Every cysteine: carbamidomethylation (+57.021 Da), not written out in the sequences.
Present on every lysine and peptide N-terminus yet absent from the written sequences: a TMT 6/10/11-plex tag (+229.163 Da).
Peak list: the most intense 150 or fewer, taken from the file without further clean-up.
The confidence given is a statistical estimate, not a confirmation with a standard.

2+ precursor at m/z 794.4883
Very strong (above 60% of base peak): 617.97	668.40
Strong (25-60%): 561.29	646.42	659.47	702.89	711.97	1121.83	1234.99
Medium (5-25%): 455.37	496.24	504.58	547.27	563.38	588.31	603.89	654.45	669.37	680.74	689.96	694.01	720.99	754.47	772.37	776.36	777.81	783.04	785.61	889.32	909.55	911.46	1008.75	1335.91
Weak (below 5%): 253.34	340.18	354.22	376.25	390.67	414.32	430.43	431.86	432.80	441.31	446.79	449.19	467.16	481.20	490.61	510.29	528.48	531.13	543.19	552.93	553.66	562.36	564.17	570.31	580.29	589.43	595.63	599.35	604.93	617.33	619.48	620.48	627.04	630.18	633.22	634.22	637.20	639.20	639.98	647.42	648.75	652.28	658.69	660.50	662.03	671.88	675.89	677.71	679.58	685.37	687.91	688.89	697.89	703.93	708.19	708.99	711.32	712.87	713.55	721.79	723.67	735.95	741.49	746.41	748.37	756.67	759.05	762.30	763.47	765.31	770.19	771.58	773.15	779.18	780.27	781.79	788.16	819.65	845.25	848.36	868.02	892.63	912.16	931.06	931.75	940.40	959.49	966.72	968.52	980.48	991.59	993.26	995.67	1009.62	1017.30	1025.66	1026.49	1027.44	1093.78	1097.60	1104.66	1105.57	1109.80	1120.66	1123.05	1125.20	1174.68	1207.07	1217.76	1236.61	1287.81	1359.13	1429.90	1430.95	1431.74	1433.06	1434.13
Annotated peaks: 253.34 [y2 +SF], 354.22 [y3 +T], 1287.81 [y11], 909.55 [b6], 455.37 [b6^2], 1008.75 [b7 +V], 1121.83 [b8 +L], 1234.99 [b9 +L], 617.97 [b9^2], 1335.91 [b10 +T], 668.40 [b10^2], 711.97 [b11^2 +S], 892.63 [b6-17], 1093.78 [a8], 785.61 [prec-18^2], 1009.62 [b7 isotope]
Assignment: AIRPLEVLLTSF
Probability: 99%
Modified residues: only the fixed ones
Explained intensity: 38%
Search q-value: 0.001
From protein: Centromere/microtubule-binding protein cbf5 (PAPYR_3224, A0ABQ8UN45)
Location: 263-274
Measured neutral mass: 1586.962 Da
Peptide ends: one end was not made by the enzyme

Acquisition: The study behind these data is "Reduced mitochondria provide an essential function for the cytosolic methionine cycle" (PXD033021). The sample originates from Paratrimastix pyriformis. Conditions of this sample: material: cells; tmt channels: differential centrifugation subcellular fractions (LOPIT). Digestion: trypsin. The fragmentation method was CID, and the measurements were made on Orbitrap Fusion. Fragment m/z values are accurate only to about 0.5.